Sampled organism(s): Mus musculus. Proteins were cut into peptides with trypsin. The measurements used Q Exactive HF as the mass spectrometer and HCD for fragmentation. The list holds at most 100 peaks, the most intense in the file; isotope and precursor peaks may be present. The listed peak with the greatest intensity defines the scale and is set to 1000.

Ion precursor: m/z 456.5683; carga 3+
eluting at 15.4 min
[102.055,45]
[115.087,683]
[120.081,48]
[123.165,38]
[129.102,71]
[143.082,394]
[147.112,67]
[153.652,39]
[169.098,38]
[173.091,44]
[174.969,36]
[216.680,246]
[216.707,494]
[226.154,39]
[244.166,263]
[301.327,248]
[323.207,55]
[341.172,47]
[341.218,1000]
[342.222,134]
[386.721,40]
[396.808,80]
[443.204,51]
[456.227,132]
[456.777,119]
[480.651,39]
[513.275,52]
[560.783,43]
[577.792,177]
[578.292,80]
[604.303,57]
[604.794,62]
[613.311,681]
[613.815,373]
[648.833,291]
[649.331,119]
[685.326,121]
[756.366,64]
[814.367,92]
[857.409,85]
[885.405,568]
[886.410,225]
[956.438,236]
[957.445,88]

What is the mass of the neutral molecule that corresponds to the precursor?
A neutral mass of 1366.683 Da follows from (m/z − 1.00728) × 3.

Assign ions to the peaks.
147.112 [y1+], 244.166 [y2+], 341.218 [y3+], 513.275 [y9++], 577.792 [y10++], 613.311 [y11++], 648.833 [y12++], 143.082 [b2+], 129.102 [y1-H2O+], 226.154 [y2-H2O+], 323.207 [y3-H2O+], 604.303 [y11-H2O++], 604.794 [y11-NH3++], 341.172 [b7-NH3++], 115.087 [a2+], 102.055 [E immonium], 342.222 [y3+ iso1], 578.292 [y10++ iso1], 613.815 [y11++ iso1], 649.331 [y12++ iso1]

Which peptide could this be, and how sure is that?
1. AAAERAQEAEPPK	0.99